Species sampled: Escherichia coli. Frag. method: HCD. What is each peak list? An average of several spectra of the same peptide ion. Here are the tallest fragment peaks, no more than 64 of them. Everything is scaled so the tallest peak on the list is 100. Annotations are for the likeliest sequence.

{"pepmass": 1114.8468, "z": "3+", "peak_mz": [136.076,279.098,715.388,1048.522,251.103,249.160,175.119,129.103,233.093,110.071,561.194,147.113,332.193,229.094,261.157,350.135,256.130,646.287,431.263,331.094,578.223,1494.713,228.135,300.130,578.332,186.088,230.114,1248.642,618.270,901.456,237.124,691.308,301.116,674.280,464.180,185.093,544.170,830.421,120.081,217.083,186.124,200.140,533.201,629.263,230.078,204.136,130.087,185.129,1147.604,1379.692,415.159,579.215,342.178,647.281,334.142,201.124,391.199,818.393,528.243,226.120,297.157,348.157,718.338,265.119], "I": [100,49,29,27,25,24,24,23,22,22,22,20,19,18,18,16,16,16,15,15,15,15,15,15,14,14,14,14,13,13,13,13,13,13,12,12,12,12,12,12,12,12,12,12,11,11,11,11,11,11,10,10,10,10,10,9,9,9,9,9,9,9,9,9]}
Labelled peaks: 147.11 = y1, 261.16 = y2, 332.19 = y3, 431.26 = y4, 578.33 = y5, 715.39 = y6, 830.42 = y7, 901.46 = y8, 1048.52 = y9, 1147.60 = y10, 1248.64 = y11, 1379.69 = y12, 1494.71 = y13, 279.10 = b2, 350.14 = b3, 464.18 = b4, 578.22 = b5, 691.31 = b6, 129.10 = y1-H2O, 130.09 = y1-NH3, 561.19 = b5-NH3, 674.28 = b6-NH3, 251.10 = a2, 185.13 = int. LA, 186.09 = int. AN, 200.14 = int. NI-CO, 201.12 = int. TV, 217.08 = int. SE, 228.14 = int. NI, 229.09 = int. NN, 230.11 = int. TQ, 233.09 = int. MT, 237.12 = int. TY-CO, 265.12 = int. TY, 300.13 = int. ANN, 301.12 = int. DAN, 334.14 = int. FAD, 342.18 = int. NNI, 391.20 = int. NIY, 415.16 = int. DANN, 110.07 = imm. H, 120.08 = imm. F, 136.08 = imm. Y
Peptide: YDANNIYLATTYSETQN(deam)MTVFADHFVANK
Conf.: confident
Calculated monoisotopic mass: 3341.5187 Da
Protein: Putative outer membrane porin protein NmpC (nmpC, P21420)
Position in protein: 247-275
Organism: Escherichia coli